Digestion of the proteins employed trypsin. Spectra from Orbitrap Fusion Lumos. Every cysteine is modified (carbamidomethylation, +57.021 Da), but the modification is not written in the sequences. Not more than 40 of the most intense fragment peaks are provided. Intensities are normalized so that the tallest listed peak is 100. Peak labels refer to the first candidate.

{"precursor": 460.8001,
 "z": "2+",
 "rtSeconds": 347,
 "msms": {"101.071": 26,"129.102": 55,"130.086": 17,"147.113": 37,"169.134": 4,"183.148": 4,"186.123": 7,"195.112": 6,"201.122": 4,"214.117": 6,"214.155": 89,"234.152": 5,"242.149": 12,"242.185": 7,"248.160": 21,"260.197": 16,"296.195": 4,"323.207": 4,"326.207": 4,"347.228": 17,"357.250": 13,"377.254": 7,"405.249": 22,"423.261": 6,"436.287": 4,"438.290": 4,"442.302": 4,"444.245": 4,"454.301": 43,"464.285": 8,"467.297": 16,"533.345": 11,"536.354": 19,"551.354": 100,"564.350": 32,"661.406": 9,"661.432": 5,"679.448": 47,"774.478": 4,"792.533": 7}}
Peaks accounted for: 101.071 a1, 129.102 y1-H2O, 130.086 y1-NH3, 147.113 y1, 214.155 a2, 242.149 b2, 242.185 y2-H2O, 260.197 y2, 405.249 y3-H2O, 423.261 y3, 533.345 y4-H2O, 551.354 y4, 661.406 b5, 679.448 y5, 792.533 y6
Proposed sequence: QIKKYLK
Estimated probability: 99%
Elemental formula: C44H77N11O10 | Monoisotopic mass: 919.5855 Da | Error: +0.2 ppm | Explained intensity: 65% | Observed mass: 919.586 Da